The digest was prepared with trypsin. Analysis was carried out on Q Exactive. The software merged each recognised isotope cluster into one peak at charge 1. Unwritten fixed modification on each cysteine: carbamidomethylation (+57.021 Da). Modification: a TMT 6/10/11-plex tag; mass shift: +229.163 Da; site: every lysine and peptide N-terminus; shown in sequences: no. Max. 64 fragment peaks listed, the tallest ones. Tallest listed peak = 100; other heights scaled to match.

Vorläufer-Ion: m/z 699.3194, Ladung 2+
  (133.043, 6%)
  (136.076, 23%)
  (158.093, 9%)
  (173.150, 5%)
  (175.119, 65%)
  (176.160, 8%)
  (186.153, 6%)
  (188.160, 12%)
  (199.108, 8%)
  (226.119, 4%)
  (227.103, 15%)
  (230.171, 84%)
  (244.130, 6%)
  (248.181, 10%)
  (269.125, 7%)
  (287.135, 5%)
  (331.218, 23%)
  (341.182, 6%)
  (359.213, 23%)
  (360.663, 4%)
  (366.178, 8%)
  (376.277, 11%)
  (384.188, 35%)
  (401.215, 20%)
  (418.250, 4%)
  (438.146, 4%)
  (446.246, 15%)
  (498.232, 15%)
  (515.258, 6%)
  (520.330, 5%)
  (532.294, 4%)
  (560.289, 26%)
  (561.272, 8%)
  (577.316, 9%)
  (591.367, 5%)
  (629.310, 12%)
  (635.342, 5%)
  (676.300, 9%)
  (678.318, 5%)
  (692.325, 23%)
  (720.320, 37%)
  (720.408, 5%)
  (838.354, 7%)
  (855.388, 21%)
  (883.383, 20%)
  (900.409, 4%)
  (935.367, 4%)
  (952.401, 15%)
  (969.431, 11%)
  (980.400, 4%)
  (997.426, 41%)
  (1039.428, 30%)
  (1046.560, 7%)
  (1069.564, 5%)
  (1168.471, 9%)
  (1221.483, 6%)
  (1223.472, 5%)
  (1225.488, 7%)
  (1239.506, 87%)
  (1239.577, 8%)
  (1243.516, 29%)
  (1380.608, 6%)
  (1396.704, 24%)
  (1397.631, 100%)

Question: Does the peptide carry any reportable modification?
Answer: No modification to report.

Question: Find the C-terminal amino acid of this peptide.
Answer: The residue is arginine (R).

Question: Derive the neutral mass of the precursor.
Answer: Computed: 1396.624 Da. Method: (m/z − 1.00728) × 2.

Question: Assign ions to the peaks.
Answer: 133.043 is Imm-C(cam), 136.076 is Imm-Y, 158.093 is y1-NH3, 175.119 is y1, 199.108 is internal-PE-CO, 227.103 is internal-PE, 230.171 is cleaved tag, 287.135 is y2-NH3, 331.218 is a1, 359.213 is b1, 384.188 is y3-NH3, 401.215 is y3, 418.250 is a2, 438.146 is internal-NCY, 446.246 is b2, 498.232 is y4-NH3, 515.258 is y4, 532.294 is a3, 560.289 is b3, 678.318 is y5, 692.325 is a4, 720.320 is b4, 838.354 is y6, 855.388 is a5, 883.383 is b5, 935.367 is y7-NH3, 952.401 is y7, 969.431 is a6, 980.400 is b6-NH3, 997.426 is b6, 1039.428 is y8, 1397.631 is precursor

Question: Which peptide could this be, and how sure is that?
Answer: ESNCYNPER
Confidence: very strong

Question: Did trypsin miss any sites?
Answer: Zero missed sites.

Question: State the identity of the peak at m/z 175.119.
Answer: The ion y1 accounts for m/z 175.119: the last residue (R), charge 1+.